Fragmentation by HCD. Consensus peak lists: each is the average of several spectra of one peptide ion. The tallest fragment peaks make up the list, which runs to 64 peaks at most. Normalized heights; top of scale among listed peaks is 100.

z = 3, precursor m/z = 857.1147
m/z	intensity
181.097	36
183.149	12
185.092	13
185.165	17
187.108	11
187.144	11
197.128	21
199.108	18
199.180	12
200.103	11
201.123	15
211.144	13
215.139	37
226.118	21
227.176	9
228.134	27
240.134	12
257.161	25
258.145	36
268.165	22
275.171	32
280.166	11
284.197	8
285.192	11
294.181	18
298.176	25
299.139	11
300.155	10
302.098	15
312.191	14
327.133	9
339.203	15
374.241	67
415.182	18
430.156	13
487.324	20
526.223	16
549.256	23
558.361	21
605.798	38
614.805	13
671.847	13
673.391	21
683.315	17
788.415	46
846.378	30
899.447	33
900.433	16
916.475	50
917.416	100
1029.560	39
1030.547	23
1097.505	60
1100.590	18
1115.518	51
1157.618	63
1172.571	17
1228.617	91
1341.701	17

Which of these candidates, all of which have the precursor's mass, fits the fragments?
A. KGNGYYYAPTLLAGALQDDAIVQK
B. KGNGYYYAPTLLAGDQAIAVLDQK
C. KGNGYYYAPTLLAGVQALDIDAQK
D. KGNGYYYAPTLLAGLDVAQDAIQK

It's A: KGNGYYYAPTLLAGALQDDAIVQK. Matching the b and y ions to the spectrum gives 15 for A, 12 for B, 11 for C and 11 for D.

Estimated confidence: 0.99
Fragment ions:
275.171 → y2
374.241 → y3
487.324 → y4
558.361 → y5
673.391 → y6
788.415 → y7
916.475 → y8
1029.560 → y9
1100.590 → y10
1157.618 → y11
683.315 → b6
846.378 → b7
917.416 → b8
1115.518 → b10
614.805 → b11++
257.161 → y2-H2O
258.145 → y2-NH3
899.447 → y8-NH3
415.182 → b7-NH3++
1097.505 → b10-H2O
549.256 → b10-H2O++
605.798 → b11-H2O++
181.097 → int PT-H2O
187.144 → int TL-CO
197.128 → int TL-H2O
199.108 → int PT
199.180 → int LL-CO
200.103 → int AGA
215.139 → int TL
227.176 → int LL
228.134 → int VQ
284.197 → int AIV
294.181 → int PTL-H2O
299.139 → int YY-CO
300.155 → int DAI
302.098 → int DDA
312.191 → int PTL
327.133 → int YY
430.156 → int QDDA
1030.547 → y9 M+1